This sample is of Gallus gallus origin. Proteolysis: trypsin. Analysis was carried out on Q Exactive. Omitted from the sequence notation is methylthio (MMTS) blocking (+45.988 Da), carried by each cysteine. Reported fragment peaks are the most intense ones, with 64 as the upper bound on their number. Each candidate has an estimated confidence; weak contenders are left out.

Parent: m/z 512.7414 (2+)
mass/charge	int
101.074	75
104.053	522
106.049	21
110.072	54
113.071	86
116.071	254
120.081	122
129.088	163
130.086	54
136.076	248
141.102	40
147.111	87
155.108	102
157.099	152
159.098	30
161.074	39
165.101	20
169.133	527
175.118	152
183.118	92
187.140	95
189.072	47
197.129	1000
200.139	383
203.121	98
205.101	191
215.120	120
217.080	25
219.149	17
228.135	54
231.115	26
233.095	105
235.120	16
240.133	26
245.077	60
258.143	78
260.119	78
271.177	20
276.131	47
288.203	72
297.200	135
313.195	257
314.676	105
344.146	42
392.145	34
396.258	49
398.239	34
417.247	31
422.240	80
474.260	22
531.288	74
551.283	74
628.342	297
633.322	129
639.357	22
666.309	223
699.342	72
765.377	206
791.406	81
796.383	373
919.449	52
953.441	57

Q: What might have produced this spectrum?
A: AGMVDEFQK, 99%

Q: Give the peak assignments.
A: M immonium = 104.053, F immonium = 120.081, y1-NH3 = 130.086, y1 = 147.111, y2-NH3 = 258.143, y3 = 422.240, y4 = 551.283, y5 = 666.309, y6 = 765.377, y8 = 953.441

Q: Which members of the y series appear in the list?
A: y1, y3, y4, y5, y6 and y8.

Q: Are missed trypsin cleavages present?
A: No site was missed.

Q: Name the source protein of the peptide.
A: ATP synthase subunit d, mitochondrial (ATP5H, E1C658), residues 64 to 72.

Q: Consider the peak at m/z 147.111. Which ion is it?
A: The m/z 147.111 peak is y1, meaning the last residue (K), charge 1+.